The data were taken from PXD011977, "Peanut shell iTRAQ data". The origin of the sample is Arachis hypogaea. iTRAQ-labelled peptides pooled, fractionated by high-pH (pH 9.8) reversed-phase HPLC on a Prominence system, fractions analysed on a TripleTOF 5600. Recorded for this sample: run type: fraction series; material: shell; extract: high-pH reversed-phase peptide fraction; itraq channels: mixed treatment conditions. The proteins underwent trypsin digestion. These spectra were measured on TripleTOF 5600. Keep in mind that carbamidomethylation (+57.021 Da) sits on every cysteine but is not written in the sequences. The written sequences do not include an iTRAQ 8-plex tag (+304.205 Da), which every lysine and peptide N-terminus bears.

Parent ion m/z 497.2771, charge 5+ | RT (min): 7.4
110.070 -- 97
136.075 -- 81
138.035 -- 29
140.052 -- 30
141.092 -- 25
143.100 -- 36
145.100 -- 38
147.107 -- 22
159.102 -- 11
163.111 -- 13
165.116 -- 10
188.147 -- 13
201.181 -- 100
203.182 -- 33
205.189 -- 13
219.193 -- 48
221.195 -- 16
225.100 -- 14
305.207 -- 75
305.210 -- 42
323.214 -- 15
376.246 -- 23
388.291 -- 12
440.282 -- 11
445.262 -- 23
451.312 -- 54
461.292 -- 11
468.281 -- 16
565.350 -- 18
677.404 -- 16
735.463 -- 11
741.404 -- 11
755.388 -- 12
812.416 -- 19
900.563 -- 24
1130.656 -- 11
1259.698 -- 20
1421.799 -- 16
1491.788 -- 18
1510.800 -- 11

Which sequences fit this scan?
YKTEEYSHTAVNK
P(correct): 0.99

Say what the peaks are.
110.070 = immonium H, 136.075 = immonium Y, 451.312 = y1, 305.210 = whole tag, 900.563 = b2, 1259.698 = b5, 1491.788 = b7-18, 565.350 = y2, 468.281 = b1, 755.388 = b7^2, 1130.656 = b4, 440.282 = a1, 735.463 = y4

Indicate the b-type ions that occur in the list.
b1, b2, b4, b5 and b7.

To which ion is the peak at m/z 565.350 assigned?
m/z 565.350 is y2: the last 2 residues (NK), charge 1+.